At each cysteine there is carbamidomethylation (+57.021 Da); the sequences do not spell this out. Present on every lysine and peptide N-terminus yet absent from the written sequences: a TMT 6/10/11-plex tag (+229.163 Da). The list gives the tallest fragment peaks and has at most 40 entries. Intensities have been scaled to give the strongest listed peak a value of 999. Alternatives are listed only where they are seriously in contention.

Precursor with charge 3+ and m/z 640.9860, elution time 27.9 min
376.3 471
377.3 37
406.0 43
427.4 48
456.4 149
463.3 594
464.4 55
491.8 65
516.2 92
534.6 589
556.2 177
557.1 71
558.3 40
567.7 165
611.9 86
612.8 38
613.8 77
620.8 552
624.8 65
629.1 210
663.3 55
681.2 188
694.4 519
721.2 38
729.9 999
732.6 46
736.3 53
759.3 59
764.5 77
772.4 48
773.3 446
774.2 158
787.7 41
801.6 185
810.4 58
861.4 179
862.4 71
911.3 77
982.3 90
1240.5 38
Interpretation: TNDFGM(+15.99)AEEFASK
Conf.: almost certain
Could also be: n/a
PTMs: oxidation on M6 | Elemental formula: C78[13C]8H131N17[15N]2O28S | Intensity explained: 77% | Backbone bonds with an ion: 7 of 12 | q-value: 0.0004 | Taxon: Homo sapiens | Order not shown by the fragments: T1-M6
Explained peaks: 729.9 [b11++] | 463.3 [y2] | 534.6 [y3] | 620.8 [b9++] | 694.4 [b10++] | 376.3 [y1] | 773.3 [b12++] | 681.2 [y10++ or y4] | 556.2 [b8++] | 456.4 [b6++] | 516.2 [y3-H2O] | 982.3 [b7] | 611.9 [b9-H2O++] | 911.3 [b6] | 491.8 [b7++] | 810.4 [y5] | 464.4 [y2 isotope] | 663.3 [y4-H2O] | 427.4 [b2-H2O] | 406.0 [y5++] | 1240.5 [b9] | 377.3 [y1 isotope]

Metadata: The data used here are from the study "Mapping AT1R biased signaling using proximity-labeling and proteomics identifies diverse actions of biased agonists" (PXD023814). Sample origin: Homo sapiens. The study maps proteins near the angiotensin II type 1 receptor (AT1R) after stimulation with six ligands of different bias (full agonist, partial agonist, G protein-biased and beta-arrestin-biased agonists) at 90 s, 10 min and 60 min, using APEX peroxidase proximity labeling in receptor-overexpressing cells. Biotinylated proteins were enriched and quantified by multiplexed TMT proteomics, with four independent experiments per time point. The sample: material: cells (streptavidin-enriched proximity-labeled proteins); genotype: doxycycline-inducible AT1R-APEX overexpression; extract: biotin-streptavidin enrichment; method: TMT multiplexed labeling, Orbitrap. Protease for the digest: trypsin. The spectra were recorded with CID fragmentation. Fragment masses are of low resolution, good to about 0.5 m/z.